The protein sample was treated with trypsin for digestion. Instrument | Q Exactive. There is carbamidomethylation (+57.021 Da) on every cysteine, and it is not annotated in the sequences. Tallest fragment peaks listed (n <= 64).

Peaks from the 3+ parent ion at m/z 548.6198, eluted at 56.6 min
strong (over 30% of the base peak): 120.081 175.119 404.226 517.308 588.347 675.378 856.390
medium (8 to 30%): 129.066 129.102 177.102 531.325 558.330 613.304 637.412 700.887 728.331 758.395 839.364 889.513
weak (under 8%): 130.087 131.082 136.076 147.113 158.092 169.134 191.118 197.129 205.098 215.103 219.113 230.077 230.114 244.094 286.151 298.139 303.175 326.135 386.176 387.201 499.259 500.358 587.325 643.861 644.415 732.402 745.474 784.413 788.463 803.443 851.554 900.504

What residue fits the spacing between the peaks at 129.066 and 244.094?
The gap amounts to 115.028; the matching residue is aspartate (D) at residue mass 115.027.

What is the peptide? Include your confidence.
GADNIRNDISALTQR
Chance of being right: 99%

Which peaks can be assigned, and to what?
129.066 → b2
158.092 → y1-NH3
175.119 → y1
230.077 → internal DN
230.114 → internal TQ
244.094 → b3
286.151 → y2-NH3
303.175 → y2
386.176 → internal RND
387.201 → y3-NH3
404.226 → y3
499.259 → internal DNIR
517.308 → y4
587.325 → y10 2+
588.347 → y5
643.861 → y11 2+
675.378 → y6
700.887 → y12 2+
758.395 → y13 2+
788.463 → y7
839.364 → b8-NH3
856.390 → b8

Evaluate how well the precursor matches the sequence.
We calculate m/z 548.6202, so the error is -0.7 ppm.

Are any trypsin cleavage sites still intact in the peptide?
1, on the C-terminal side of R6.

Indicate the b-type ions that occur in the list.
b2, b3 and b8.

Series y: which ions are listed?
y1, y2, y3, y4, y5, y6, y7, y10, y11, y12 and y13.